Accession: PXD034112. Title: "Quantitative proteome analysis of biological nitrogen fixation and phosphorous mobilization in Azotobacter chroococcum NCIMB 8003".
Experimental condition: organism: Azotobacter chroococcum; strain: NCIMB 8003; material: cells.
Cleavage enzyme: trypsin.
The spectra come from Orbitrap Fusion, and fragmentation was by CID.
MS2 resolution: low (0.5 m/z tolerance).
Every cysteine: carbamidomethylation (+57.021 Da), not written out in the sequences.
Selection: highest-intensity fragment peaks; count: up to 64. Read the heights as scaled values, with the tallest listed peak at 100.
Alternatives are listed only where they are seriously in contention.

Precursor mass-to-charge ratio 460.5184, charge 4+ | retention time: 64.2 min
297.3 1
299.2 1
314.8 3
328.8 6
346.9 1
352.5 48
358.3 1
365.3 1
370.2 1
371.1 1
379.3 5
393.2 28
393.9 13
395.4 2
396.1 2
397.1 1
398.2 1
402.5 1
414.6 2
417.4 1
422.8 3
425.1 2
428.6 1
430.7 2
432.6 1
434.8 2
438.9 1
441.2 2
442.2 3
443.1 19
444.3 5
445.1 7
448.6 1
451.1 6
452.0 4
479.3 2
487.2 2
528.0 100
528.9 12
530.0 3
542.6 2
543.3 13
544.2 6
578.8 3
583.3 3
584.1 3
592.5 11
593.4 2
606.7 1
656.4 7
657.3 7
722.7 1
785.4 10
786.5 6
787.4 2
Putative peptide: KAVDELEPLLDELKAR
Confidence: 98%
Competing matches: none
Calculated mass: 1838.0149 Da; Mass error: +16.1 ppm; Cleavages seen: 4 of 15; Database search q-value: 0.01; Neutral mass: 1838.044 Da; Order taken from the database: K1-E5, P8-L9, L10-R16
Annotation: 328.8 b6++ | 352.5 y9+++ | 393.2 b7++ | 422.8 y7++ | 528.0 y9++ | 543.3 b5 | 544.2 b5 isotope | 592.5 y10++ | 656.4 b6 | 785.4 b7 | 786.5 b7 isotope